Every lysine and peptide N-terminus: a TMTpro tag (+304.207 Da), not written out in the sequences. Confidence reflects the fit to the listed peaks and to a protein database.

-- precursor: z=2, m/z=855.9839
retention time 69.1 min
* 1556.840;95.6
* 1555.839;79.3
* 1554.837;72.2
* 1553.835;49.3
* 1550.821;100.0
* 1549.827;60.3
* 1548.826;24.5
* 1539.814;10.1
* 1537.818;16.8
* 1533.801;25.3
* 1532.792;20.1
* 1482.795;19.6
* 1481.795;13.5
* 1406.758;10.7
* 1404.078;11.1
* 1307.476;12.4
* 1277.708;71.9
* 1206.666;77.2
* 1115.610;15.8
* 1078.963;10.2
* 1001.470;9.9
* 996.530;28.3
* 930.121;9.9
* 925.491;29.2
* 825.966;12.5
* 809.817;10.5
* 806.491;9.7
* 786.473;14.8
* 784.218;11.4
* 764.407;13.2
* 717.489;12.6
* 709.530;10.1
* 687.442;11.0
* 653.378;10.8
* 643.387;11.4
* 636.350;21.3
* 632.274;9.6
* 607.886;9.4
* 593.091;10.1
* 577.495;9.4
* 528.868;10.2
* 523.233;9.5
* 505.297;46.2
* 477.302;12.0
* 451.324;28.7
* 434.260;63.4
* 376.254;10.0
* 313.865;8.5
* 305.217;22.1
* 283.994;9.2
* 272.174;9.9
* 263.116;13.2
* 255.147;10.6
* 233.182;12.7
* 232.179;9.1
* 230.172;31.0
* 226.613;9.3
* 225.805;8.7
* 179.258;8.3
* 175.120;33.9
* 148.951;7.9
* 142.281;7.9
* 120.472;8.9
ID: EAPLAGSGAGPGPGLR
Conf.: 0.90
Modified residues: only the fixed ones; Formula: C68[13C]7H124N20[15N]2O23; Error: +8.6 ppm; Matched intensity: 32%; Bond coverage: 7 of 15; Protein match: Transmembrane 217, retrotransposed (Tmem271rt, A0A1Y7VLQ2); Protein positions: 76-91; Protein's organism: Mus musculus
Fragment matches:
* 1556.840;95.6 [n/a]
* 1555.839;79.3 [n/a]
* 1554.837;72.2 [n/a]
* 1553.835;49.3 [n/a]
* 1550.821;100.0 [n/a]
* 1549.827;60.3 [n/a]
* 1548.826;24.5 [n/a]
* 1539.814;10.1 [n/a]
* 1537.818;16.8 [n/a]
* 1533.801;25.3 [n/a]
* 1532.792;20.1 [n/a]
* 1482.795;19.6 [n/a]
* 1481.795;13.5 [n/a]
* 1406.758;10.7 [n/a]
* 1404.078;11.1 [n/a]
* 1307.476;12.4 [n/a]
* 1277.708;71.9 [y15]
* 1206.666;77.2 [y14]
* 1115.610;15.8 [b10]
* 1078.963;10.2 [n/a]
* 1001.470;9.9 [n/a]
* 996.530;28.3 [y12]
* 930.121;9.9 [n/a]
* 925.491;29.2 [y11]
* 825.966;12.5 [n/a]
* 809.817;10.5 [n/a]
* 806.491;9.7 [n/a]
* 786.473;14.8 [b5]
* 784.218;11.4 [n/a]
* 764.407;13.2 [y9-NH3]
* 717.489;12.6 [n/a]
* 709.530;10.1 [n/a]
* 687.442;11.0 [n/a]
* 653.378;10.8 [y7]
* 643.387;11.4 [n/a]
* 636.350;21.3 [y7-NH3]
* 632.274;9.6 [n/a]
* 607.886;9.4 [n/a]
* 593.091;10.1 [n/a]
* 577.495;9.4 [n/a]
* 528.868;10.2 [n/a]
* 523.233;9.5 [n/a]
* 505.297;46.2 [b2]
* 477.302;12.0 [a2]
* 451.324;28.7 [n/a]
* 434.260;63.4 [b1]
* 376.254;10.0 [n/a]
* 313.865;8.5 [n/a]
* 305.217;22.1 [intact tag]
* 283.994;9.2 [n/a]
* 272.174;9.9 [n/a]
* 263.116;13.2 [n/a]
* 255.147;10.6 [n/a]
* 233.182;12.7 [n/a]
* 232.179;9.1 [n/a]
* 230.172;31.0 [n/a]
* 226.613;9.3 [n/a]
* 225.805;8.7 [n/a]
* 179.258;8.3 [n/a]
* 175.120;33.9 [y1]
* 148.951;7.9 [n/a]
* 142.281;7.9 [n/a]
* 120.472;8.9 [n/a]

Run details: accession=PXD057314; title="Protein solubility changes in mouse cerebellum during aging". Taxon: Mus musculus. Tissue fractions separated on short gels, in-gel trypsin digestion, TMT 18-plex labelling, pooling, basic pH RP offline fractionation, then nano C18 RP LC-MS/MS (90 min) on Orbitrap Exploris 480 in data-dependent HCD mode. Sample details: run type: fraction series; material: cerebellum; fraction: 54. Cleavage enzyme: trypsin. Acquisition: HCD on Orbitrap Exploris 480.